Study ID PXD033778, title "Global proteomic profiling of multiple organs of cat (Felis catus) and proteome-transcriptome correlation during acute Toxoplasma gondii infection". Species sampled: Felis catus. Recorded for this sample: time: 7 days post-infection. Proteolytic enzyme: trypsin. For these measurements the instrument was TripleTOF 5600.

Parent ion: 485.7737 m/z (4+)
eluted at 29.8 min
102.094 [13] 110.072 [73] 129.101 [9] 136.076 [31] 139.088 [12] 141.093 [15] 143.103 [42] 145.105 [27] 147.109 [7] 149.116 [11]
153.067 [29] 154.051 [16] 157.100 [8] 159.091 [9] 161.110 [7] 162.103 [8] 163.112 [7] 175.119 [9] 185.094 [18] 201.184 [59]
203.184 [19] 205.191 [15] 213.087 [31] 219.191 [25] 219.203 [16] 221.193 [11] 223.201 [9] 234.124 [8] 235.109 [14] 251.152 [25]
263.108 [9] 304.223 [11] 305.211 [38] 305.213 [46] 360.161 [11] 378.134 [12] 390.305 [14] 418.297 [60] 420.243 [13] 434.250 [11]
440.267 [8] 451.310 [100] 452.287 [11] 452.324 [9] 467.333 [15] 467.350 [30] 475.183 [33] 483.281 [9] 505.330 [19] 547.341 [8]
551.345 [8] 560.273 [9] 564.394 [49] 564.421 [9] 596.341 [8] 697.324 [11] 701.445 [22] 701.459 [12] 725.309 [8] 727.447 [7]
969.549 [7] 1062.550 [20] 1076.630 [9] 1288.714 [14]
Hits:
- (itraq8)-ISM(ox)PDFDLHLK(itraq8) [99%]
Formula: C74[13C]14H142N20[15N]2O24S; Monoisotopic mass: 1939.0698 Da; From protein: AHNAK nucleoprotein (AHNAK, A0ABI8ARF9); Residues whose order the peaks leave open: F6-L8
Annotation:
ion	m/z
Imm-H	110.072
intact tag	305.211
a(1)	390.305
b(1)	418.297
y(1)	451.310
int PDFD	475.183
b(2)	505.330
y(2)	564.394
y(7)^2+	596.341
y(3)	701.459
y(6)	1076.630
y(8)	1288.714